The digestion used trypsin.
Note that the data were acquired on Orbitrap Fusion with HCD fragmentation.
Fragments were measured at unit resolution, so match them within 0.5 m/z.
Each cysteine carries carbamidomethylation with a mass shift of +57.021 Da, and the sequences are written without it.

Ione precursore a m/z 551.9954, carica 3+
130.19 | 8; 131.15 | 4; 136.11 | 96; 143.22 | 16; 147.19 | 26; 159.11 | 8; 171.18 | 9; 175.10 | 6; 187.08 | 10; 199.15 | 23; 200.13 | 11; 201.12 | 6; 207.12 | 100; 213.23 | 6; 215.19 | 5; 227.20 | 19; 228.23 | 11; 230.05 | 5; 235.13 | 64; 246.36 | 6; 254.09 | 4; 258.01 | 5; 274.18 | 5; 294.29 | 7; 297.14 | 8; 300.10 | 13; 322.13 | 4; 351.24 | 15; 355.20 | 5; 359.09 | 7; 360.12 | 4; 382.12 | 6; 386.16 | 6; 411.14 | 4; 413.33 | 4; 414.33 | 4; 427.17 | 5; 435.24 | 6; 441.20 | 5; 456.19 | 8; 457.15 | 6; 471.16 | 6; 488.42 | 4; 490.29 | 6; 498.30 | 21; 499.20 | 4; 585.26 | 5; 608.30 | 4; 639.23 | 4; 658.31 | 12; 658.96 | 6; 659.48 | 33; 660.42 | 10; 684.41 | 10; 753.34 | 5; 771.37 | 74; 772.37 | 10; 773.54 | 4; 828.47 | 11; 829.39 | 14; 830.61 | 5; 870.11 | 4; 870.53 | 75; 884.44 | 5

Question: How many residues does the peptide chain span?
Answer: The peptide has 16 residues.

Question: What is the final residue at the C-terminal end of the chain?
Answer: The residue is lysine (K).

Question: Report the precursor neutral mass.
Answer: In daltons, 1652.964, from (m/z − 1.00728) × 3.

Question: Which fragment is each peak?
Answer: 147.19 is y1; 199.15 is a2; 227.20 is b2; 359.09 is y3; 441.20 is b4; 488.42 is y4; 498.30 is b5; 499.20 is b5 isotope; 658.31 is y6; 771.37 is y7; 772.37 is y7 isotope; 828.47 is y8

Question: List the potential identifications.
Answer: ILITGAEQGLGLELVK
How sure: very strong
Not ruled out: none